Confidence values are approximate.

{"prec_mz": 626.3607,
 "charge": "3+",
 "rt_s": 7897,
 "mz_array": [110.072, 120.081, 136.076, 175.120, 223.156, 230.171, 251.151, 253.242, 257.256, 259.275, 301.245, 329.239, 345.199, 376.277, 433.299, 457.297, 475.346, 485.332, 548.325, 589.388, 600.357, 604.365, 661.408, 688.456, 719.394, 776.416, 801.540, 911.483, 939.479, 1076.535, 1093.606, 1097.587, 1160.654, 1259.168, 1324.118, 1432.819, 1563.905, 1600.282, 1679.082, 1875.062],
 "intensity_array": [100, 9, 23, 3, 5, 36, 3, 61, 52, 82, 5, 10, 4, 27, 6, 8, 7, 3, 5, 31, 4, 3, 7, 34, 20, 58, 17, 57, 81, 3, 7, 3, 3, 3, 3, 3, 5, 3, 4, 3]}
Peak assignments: 376.277 = y1 | 475.346 = y2 | 589.388 = y3 | 688.456 = y4 | 801.540 = y5 | 329.239 = b1 | 457.297 = b2 | 604.365 = b3 | 719.394 = b4 | 776.416 = b5 | 939.479 = b6 | 1076.535 = b7 | 301.245 = a1 | 911.483 = a6 | 223.156 = int(HL-CO) | 251.151 = int(HL) | 110.072 = immonium H | 120.081 = immonium F | 136.076 = immonium Y | 230.171 = intact tag
Assignment: [TMT6plex]-VQFDGYHLVNVK[TMT6plex]
Estimated probability: 0.99
Close rivals: none close
PTMs: a TMT 6/10/11-plex tag on the N-terminus and a TMT 6/10/11-plex tag on K12
Chemical formula: C82[13C]8H139N19[15N]2O22
Calculated mass: 1876.0613 Da
Error: -0.5 ppm
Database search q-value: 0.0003
Taxon: Mytilus galloprovincialis

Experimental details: The material is from Mytilus galloprovincialis. Experimental condition: run type: fraction series; material: gills; mixed conditions: control, solvent control (acetone) and TDCPP 10 µg/L at 7 and 28 days; extract: high pH reversed-phase peptide fraction; fraction: fraction 6. The protease here was trypsin. Measured on LTQ Orbitrap Elite.